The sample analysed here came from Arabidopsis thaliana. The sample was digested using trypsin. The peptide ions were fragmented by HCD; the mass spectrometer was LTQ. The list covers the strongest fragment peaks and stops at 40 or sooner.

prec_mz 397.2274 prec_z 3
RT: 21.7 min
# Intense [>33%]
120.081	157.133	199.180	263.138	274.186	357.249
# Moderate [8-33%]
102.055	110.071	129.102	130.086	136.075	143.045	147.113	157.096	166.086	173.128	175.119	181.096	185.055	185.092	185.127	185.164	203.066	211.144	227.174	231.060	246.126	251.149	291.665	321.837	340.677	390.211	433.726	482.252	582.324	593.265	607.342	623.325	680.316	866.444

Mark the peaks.
110.071 [immonium H] | 175.119 [y1] | 199.180 [a2] | 227.174 [b2] | 274.186 [y2] | 321.837 [y9+++] | 340.677 [y6++] | 390.211 [y7++] | 433.726 [y8++] | 482.252 [y9++] | 623.325 [y5] | 866.444 [y8]

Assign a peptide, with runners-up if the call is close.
{"LLPSVGPHDVR": "secure, 99%"}